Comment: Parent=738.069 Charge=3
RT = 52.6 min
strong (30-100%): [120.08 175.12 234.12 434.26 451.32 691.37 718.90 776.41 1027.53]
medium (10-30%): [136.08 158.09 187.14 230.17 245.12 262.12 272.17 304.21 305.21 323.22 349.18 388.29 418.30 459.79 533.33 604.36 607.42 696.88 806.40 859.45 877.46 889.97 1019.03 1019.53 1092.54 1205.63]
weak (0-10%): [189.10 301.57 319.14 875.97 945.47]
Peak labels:
175.12: y1
349.18: y3
691.37: y6
806.40: y7
718.90: y12^2+
889.97: y16^2+
434.26: b1
533.33: b2
604.36: b3
776.41: b5
877.46: b6
875.97: b13^2+
158.09: y1-NH3
245.12: y2-NH3
945.47: y8-NH3
1092.54: y9-NH3
1205.63: y10-NH3
859.45: b6-H2O
120.08: immonium F
305.21: tag ion
Candidate sequences:
#1 [TMTpro]-EVAGDTIIFRDTQISSR: 99%
PTMs: a TMTpro tag on the N-terminus
Backbone bonds with an ion: 10 of 16
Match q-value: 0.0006
From protein: Neurofascin (Nfasc, P97685)
Residues: 387-403

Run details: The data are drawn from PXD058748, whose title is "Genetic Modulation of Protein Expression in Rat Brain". The analysed material came from Rattus norvegicus. Experimental condition: material: whole brain. Protease used: trypsin. Instrument and fragmentation method: Orbitrap Fusion, HCD.